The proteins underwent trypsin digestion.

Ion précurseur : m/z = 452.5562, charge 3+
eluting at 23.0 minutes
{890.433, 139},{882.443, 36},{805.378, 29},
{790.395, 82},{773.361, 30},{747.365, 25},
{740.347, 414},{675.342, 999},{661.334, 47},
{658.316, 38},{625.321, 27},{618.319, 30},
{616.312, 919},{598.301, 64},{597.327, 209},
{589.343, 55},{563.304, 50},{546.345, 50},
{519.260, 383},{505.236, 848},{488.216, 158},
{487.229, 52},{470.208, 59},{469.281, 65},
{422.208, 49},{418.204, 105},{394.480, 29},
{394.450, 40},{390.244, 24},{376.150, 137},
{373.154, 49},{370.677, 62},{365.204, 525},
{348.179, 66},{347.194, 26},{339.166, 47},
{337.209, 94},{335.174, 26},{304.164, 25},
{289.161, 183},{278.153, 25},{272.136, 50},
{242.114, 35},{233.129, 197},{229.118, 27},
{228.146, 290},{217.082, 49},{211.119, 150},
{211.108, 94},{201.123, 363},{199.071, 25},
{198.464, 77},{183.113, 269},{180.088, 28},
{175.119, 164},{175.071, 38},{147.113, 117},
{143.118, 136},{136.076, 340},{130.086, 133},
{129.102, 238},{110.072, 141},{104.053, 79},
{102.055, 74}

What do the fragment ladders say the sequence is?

Precursor m/z 452.5562, charge 3+, neutral mass 1354.647 Da.

y ions read from the C-terminal end; the starting point is water plus a proton (19.018):
y1 147.113: +128.095 = K
y2 278.153: +131.040 = M
y3 335.174: +57.021 = G
y4 422.208: +87.034 = S
y5 519.260: +97.052 = P
y6 616.312: +97.052 = P
MH+ - last y ion: 739.34 = an open gap

b ladder from the N-terminus, baseline proton = 1.007:
b2 228.146: +227.139 = a mass that would fit A + R, or L/I + N, or Q + V
b3 365.204: +137.058 = H
b5 625.321: +260.117 = a mass that would fit L/I + M(+15.99), or P + Y
b6 740.347: +115.026 = D

Reading, N- to C-terminus: {227.139}H{260.117}DPPSGMK (unresolved stretches are given as masses).

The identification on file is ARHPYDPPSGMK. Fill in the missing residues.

Gap 227.139 -> AR (227.138)
Gap 260.117 -> PY (260.116)
Peptide mass: 1354.645 Da (calculated).

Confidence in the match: 99%
What each peak is: 104.053 (immonium M) | 110.072 (immonium H) | 129.102 (y1-18) | 130.086 (y1-17) | 136.076 (immonium Y) | 147.113 (y1) | 211.119 (b2-17) | 228.146 (b2) | 242.114 (internal-PSG) | 278.153 (y2) | 335.174 (y3) | 337.209 (a3) | 339.166 (internal-PPSG) | 347.194 (b3-18) | 348.179 (b3-17) | 365.204 (b3) | 370.677 (b6^2) | 373.154 (internal-PSGM) | 376.150 (internal-PYD) | 422.208 (y4) | 470.208 (internal-PPSGM) | 487.229 (y9-18^2) | 519.260 (y5) | 597.327 (a5) | 598.301 (y6-18) | 616.312 (y6) | 625.321 (b5) | 740.347 (b6)